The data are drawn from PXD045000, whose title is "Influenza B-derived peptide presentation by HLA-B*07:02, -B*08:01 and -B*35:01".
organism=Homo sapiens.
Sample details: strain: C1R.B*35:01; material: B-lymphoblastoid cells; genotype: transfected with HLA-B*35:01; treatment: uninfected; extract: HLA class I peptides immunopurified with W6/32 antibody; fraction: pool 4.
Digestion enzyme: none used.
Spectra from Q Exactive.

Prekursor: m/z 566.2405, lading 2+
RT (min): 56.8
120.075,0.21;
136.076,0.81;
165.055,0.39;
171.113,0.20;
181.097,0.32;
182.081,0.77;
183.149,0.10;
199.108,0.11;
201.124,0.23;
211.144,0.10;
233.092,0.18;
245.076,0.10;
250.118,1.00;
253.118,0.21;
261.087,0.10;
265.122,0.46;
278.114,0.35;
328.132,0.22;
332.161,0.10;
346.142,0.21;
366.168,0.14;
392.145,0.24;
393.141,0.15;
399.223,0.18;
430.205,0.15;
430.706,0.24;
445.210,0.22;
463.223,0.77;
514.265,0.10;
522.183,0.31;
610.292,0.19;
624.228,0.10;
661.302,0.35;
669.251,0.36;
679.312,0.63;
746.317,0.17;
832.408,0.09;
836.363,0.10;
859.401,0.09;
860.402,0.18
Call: NYDEFPTM(ox)V
Confidence: almost certain, 99%
PTMs: oxidation on M8 | Calculated mass: 1130.4590 Da | Error: +6.6 ppm | Intensity explained: 61% | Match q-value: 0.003 | Order not shown by the fragments: N1-Y2, M8-V9
Peak annotations:
136.076: imm(Y)
171.113: int PT-CO
181.097: int PT-H2O
199.108: int PT
201.124: y2-CH4SO
245.076: int DE
250.118: a2
261.087: b2-NH3
265.122: y2
278.114: b2
328.132: int PTM(ox)-H2O
346.142: int PTM(ox)
366.168: y3
392.145: int DEF
393.141: b3
399.223: y4-CH4SO
445.210: y4-H2O
463.223: y4
522.183: b4
610.292: y5
669.251: b5